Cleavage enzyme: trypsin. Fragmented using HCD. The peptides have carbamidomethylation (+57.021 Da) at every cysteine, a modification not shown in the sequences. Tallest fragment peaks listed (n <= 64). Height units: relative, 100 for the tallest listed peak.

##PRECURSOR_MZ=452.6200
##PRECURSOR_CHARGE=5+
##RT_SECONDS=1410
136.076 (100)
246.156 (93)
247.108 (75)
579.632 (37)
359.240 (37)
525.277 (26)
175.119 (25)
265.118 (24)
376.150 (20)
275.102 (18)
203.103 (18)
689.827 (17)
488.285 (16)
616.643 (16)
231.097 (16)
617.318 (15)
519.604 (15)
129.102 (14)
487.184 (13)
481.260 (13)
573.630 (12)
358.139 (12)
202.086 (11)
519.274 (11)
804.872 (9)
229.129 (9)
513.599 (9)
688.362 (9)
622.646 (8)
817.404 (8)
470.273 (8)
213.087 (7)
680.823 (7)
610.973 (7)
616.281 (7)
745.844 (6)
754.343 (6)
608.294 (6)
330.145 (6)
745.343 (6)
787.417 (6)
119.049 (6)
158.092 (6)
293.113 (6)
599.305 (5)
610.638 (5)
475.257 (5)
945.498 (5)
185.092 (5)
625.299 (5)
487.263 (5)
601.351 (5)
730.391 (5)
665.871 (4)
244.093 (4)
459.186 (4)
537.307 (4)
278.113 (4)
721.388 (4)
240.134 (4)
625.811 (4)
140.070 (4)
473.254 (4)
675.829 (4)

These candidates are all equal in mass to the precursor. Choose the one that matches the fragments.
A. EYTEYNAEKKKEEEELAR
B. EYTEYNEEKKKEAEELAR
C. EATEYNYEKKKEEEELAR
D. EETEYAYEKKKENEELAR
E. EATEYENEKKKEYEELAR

Answer: B, EYTEYNEEKKKEAEELAR. How many b and y ions match? 12 for A, 17 for B, 5 for C, 5 for D and 7 for E.

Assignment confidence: 0.99
Peak assignments:
- imm. Y, 136.08
- y2, 246.16
- y14+++, 579.63
- y3, 359.24
- y13+++, 525.28
- y1, 175.12
- a2, 265.12
- b3-H2O, 376.15
- b2-H2O, 275.10
- internal TE-CO, 203.10
- y4, 488.29
- internal TE, 231.10
- y2-NH3, 229.13
- y6, 688.36
- y15+++, 622.65
- y7, 817.40
- y4-H2O, 470.27
- internal TE-H2O, 213.09
- y13++, 787.42
- y1-NH3, 158.09
- b2, 293.11
- y8, 945.50
- y12+++, 487.26
- y10++, 601.35
- y12++, 730.39
- y11++, 665.87
- internal NE, 244.09
- internal YN, 278.11
- y12-H2O++, 721.39
- y8++, 473.25